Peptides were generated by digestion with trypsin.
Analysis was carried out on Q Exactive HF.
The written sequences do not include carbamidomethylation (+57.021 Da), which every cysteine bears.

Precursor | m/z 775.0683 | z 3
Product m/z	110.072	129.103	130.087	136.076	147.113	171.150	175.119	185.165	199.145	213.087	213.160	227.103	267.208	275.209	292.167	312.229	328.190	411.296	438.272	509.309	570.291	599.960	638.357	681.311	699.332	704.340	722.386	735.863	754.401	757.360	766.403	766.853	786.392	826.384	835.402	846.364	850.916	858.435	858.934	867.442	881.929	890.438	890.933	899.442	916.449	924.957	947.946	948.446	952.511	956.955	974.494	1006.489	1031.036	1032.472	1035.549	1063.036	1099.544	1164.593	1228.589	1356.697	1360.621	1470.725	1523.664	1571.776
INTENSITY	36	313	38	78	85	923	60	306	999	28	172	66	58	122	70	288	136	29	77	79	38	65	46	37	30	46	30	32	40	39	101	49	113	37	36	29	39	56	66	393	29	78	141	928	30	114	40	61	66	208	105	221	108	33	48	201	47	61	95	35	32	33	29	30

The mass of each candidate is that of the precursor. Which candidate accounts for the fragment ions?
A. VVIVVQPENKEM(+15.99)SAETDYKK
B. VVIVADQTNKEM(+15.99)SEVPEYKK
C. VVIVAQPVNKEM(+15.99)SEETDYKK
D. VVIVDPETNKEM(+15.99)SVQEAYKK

D. Tally of matched b and y ions: 9 for A, 9 for B, 9 for C and 21 for D.

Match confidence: 0.99
Peak annotations:
y1-H2O: 129.10
y1-NH3: 130.09
immonium Y: 136.08
y1: 147.11
a2: 171.15
internal VI-CO: 185.17
b2: 199.15
internal DP: 213.09
internal VI: 213.16
internal PE: 227.10
y2: 275.21
internal YK: 292.17
b3: 312.23
internal IVD: 328.19
b4: 411.30
y3: 438.27
y4: 509.31
internal PETNK: 570.29
y5: 638.36
internal PETNKE: 699.33
y12²⁺: 735.86
y13²⁺: 786.39
y14²⁺: 850.92
y15-CH4SO²⁺: 867.44
y15-H2O²⁺: 890.44
y15-NH3²⁺: 890.93
y15²⁺: 899.44
y16-CH4SO²⁺: 924.96
y16-H2O²⁺: 947.95
y16-NH3²⁺: 948.45
y8: 952.51
y16²⁺: 956.96
y17-CH4SO²⁺: 974.49
y17²⁺: 1006.49
y18-CH4SO²⁺: 1031.04
y9-CH4SO: 1035.55
y18²⁺: 1063.04
y9: 1099.54
y10-CH4SO: 1164.59
y10: 1228.59
y11: 1356.70
y12: 1470.73
y13: 1571.78